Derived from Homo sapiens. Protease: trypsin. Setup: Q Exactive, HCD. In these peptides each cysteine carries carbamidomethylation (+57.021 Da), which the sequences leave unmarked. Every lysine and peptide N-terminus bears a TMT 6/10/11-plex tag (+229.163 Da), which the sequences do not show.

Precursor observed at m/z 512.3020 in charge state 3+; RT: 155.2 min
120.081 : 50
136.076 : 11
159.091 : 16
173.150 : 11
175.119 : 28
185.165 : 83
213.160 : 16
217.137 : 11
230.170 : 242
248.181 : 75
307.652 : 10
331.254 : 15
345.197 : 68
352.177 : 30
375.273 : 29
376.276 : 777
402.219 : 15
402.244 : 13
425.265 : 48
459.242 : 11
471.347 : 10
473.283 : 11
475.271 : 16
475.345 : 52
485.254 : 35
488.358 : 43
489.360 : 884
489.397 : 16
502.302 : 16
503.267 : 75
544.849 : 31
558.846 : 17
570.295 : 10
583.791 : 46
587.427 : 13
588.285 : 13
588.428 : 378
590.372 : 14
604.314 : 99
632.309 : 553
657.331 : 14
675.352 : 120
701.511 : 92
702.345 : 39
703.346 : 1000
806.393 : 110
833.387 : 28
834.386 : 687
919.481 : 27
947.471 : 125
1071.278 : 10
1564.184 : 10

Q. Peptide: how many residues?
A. 10 residues long.

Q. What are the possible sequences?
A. DGTEAMLVLK
Estimated confidence: 99%

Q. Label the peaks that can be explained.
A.
  185.165 LV-28 internal
  213.160 LV internal
  230.170 intact tag
  345.197 b1
  376.276 y1
  402.219 b2
  471.347 y2-18
  475.271 a3
  485.254 b3-18
  489.360 y2
  503.267 b3
  588.428 y3
  604.314 a4
  632.309 b4
  675.352 a5
  701.511 y4
  703.346 b5
  806.393 a6
  834.386 b6
  919.481 a7
  947.471 b7